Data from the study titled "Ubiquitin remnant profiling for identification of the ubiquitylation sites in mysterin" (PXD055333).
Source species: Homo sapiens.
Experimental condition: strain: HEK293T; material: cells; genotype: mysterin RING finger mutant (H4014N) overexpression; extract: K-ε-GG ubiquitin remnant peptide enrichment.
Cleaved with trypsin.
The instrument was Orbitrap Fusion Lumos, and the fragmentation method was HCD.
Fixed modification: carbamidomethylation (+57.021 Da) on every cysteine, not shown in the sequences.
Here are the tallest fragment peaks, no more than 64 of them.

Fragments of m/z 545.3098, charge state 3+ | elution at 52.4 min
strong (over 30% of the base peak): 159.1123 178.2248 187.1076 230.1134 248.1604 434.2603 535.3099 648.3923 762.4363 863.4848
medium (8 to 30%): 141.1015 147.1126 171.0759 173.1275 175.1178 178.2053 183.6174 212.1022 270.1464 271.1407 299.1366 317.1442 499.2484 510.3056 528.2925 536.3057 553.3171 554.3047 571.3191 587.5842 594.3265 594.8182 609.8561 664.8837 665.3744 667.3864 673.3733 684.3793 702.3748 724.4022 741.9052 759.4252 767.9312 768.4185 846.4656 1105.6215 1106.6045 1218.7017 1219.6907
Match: VSTQLK[GG]TNLTSVTK
ID confidence: firm
Modifications: a diglycine remnant of ubiquitin on K6
Elemental formula: C69H124N20O25
Monoisotopic mass: 1632.9046 Da
Precursor mass error: +1.8 ppm
Share of listed intensity explained: 65%
Bonds covered: 11 of 13
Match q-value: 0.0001
Annotation:
- y1, 147.1126
- y2, 248.1604
- y4, 434.2603
- y5, 535.3099
- y6, 648.3923
- y7, 762.4363
- y8, 863.4848
- y9, 1105.6215
- y9^2, 553.3171
- y10, 1218.7017
- y10^2, 609.8561
- y12^2, 724.4022
- y13^2, 767.9312
- b2, 187.1076
- y11-H2O^2, 664.8837
- y11-NH3^2, 665.3744
- b3-H2O, 270.1464
- a2, 159.1123
- internal TQ-H2O, 212.1022
- internal TQ, 230.1134
- internal STQ-H2O, 299.1366
- internal STQ, 317.1442
- internal LK[GG]TN, 571.3191